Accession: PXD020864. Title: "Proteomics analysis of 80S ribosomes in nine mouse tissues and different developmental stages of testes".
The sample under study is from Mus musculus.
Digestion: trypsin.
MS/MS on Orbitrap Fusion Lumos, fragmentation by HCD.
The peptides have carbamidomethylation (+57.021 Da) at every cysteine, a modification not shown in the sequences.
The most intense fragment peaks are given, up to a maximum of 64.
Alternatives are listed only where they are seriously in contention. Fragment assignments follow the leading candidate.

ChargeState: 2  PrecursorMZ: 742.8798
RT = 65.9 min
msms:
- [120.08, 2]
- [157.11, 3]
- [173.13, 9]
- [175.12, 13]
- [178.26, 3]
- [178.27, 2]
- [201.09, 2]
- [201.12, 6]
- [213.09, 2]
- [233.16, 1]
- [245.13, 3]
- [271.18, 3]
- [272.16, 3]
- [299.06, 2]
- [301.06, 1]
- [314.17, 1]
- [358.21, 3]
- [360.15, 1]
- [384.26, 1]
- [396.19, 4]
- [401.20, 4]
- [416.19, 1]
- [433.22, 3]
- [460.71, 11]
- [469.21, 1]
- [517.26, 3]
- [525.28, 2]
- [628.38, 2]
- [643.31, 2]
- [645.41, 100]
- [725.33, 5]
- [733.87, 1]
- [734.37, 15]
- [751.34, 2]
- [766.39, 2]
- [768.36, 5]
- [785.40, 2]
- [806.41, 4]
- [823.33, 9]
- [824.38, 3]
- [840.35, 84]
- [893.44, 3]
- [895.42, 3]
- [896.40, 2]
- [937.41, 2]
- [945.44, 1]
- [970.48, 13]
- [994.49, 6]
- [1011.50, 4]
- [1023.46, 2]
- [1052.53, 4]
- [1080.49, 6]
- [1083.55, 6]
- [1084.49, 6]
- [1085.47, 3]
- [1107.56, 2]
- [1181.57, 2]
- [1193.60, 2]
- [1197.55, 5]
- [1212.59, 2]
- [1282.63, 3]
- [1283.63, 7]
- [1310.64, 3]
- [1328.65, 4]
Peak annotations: 645.41: y5; 840.35: b6; 734.37: prec-NH3²⁺; 175.12: y1; 823.33: b6-NH3; 1197.55: b9; 725.33: b5; 1052.53: y8; 1328.65: y10; 1310.64: b10; 433.22: b3; 157.11: y1-H2O; 245.13: int PF; 358.21: int PFL; 271.18: y2-NH3; 628.38: y5-NH3; 120.08: F immonium; 937.41: b7; 1181.57: y9; 213.09: int DP; 416.19: b3-NH3; 469.21: b7²⁺; 384.26: y3-NH3; 733.87: prec-H2O²⁺
Assignment: RFEYEDPFLIR
Reliability: 99%
Modifications: none | Molecular formula: C70H101N17O19 | Observed mass: 1483.745 Da | Residues whose order the peaks leave open: Y4-E5, F8-L9
Likely interfering peptide: ETFLTSPEELYR (2+), giving 806.41: y6; 893.44: y7; 994.49: y8; 1107.56: y9